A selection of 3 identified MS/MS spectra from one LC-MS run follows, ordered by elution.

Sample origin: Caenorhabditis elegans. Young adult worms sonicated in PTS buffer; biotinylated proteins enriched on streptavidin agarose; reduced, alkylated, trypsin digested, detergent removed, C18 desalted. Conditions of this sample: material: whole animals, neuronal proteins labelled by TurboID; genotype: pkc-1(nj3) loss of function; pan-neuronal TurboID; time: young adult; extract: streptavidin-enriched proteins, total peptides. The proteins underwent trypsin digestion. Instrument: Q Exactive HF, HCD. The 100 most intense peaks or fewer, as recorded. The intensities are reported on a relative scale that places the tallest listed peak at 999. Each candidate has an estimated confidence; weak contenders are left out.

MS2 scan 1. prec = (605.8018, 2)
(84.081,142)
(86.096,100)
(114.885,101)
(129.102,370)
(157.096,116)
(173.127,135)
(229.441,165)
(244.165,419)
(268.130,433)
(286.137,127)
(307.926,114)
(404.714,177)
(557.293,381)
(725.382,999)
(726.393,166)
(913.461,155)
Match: EAPSTPAPSEPK 90%
PTMs: none
Precursor error: +1.1 ppm
Species: Caenorhabditis elegans
Peak identities:
  244.165 y2 +PK
  557.293 y5 +PSE
  725.382 y7 +PA
  913.461 y9 +ST
  129.102 y1-H2O
  404.714 y8-H2O^2
  268.130 int PST-H2O
  286.137 int PST
  84.081 imm. K-NH3

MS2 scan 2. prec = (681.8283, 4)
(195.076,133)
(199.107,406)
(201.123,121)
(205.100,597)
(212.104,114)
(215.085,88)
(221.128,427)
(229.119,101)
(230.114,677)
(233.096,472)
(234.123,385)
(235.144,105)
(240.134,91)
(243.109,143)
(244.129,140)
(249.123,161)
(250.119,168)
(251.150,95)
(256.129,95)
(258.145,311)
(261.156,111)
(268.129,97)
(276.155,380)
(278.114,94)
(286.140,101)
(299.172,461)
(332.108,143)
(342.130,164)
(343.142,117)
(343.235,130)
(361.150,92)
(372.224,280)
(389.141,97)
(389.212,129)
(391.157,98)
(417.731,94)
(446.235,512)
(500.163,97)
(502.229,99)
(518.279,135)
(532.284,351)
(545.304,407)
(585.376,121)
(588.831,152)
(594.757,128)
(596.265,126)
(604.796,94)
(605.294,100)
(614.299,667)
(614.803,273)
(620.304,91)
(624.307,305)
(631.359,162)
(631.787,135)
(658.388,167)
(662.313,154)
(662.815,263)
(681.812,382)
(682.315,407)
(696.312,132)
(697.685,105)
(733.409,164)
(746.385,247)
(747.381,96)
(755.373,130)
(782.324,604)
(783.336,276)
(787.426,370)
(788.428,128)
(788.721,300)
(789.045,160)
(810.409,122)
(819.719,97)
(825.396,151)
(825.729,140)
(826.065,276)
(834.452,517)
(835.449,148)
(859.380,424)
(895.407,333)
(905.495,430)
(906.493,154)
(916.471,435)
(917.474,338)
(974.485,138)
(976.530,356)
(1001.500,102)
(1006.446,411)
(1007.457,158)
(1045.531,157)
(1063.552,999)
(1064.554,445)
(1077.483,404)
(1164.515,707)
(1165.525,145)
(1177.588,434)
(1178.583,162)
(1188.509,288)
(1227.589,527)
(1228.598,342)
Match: MTQTGDDLDKAQEDLSAATSKLEEK 99%
PTMs: none
Precursor error: +1.2 ppm
Species: Caenorhabditis elegans
Peak identities:
  276.155 y2 +EK
  518.279 y4 +LE
  733.409 y6 +SK
  834.452 y7 +T
  417.731 y7^2
  905.495 y8 +A
  976.530 y9 +A
  1063.552 y10 +S
  532.284 y10^2
  588.831 y11^2 +L
  810.409 y15^2
  697.685 y19^3
  788.721 y22^3 +TGD
  233.096 b2 +MT
  361.150 b3 +Q
  258.145 y2-H2O
  1045.531 y10-H2O
  215.085 b2-H2O
  343.142 b3-H2O
  205.100 a2
  212.104 int SAA-H2O
  230.114 int SAA
  244.129 int AAT
  835.449 y7 M+1
  906.493 y8 M+1
  1064.554 y10 M+1
Looks chimeric with: TPSAFYNEFMR, 2+, precursor 681.81. Ions: b2 199.107, b3 286.140, y5 696.312, y6 859.380, y7 1006.446, y8 1077.483, y9 1164.515

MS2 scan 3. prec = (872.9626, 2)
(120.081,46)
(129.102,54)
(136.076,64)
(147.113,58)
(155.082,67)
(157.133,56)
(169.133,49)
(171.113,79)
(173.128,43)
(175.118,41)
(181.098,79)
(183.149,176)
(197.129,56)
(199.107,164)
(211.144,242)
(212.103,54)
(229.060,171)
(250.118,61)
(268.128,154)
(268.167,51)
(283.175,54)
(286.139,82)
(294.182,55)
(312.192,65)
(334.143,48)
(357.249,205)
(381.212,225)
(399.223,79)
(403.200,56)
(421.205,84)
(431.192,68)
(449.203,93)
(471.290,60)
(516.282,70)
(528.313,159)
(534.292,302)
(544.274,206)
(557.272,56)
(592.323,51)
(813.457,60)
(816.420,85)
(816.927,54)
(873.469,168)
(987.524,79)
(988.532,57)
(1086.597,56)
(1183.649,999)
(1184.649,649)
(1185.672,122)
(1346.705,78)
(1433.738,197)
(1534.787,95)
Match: LPTSYPVSSWVGNPLK 90%
PTMs: none
Precursor error: -5.1 ppm
Species: Caenorhabditis elegans
Peak identities:
  147.113 y1 +K
  357.249 y3 +PL
  471.290 y4 +N
  528.313 y5 +G
  813.457 y7 +WV
  987.524 y9 +SS
  1086.597 y10 +V
  1183.649 y11 +P
  592.323 y11^2
  1346.705 y12 +Y
  1433.738 y13 +S
  1534.787 y14 +T
  816.420 y15^2 +P
  211.144 b2 +LP
  312.192 b3 +T
  399.223 b4 +S
  129.102 y1-H2O
  294.182 b3-H2O
  381.212 b4-H2O
  544.274 b5-H2O
  183.149 a2
  169.133 int PV-CO
  171.113 int PT-CO
  181.098 int PT-H2O
  197.129 int PV
  199.107 int PT
  212.103 int NP
  268.128 int PTS-H2O
  286.139 int PTS
  449.203 int PTSY
  557.272 int PVSSW
  136.076 imm. Y
  816.927 y15^2 M+1
  988.532 y9 M+1
  1184.649 y11 M+1